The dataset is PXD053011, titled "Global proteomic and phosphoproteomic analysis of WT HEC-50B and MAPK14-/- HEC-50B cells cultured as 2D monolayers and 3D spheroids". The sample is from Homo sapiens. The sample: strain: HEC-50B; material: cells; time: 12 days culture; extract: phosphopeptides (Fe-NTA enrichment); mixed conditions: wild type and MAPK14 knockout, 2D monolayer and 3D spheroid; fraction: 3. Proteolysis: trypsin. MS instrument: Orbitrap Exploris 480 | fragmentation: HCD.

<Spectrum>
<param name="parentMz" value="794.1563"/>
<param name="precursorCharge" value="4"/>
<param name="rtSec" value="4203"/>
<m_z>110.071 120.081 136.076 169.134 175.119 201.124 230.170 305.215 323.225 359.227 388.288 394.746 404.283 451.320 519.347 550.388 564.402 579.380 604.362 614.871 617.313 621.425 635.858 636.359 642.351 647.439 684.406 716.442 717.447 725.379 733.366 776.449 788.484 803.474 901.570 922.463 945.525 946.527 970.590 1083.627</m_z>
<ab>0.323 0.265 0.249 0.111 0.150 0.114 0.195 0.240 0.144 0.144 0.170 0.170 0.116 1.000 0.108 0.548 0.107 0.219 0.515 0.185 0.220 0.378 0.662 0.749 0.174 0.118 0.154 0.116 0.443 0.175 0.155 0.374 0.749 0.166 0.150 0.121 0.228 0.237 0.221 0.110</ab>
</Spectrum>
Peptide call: (tmtpro)-AHEPTYFTVDC(cam)AEAGQGDVSIGIK(tmtpro)
Assignment confidence: 0.60
Explained peaks:
110.071 → Imm-H
120.081 → Imm-F
136.076 → Imm-Y
305.215 → tag ion
451.320 → y1
564.402 → y2
617.313 → b8-H2O 2+
621.425 → y3
642.351 → b3
733.366 → b10 2+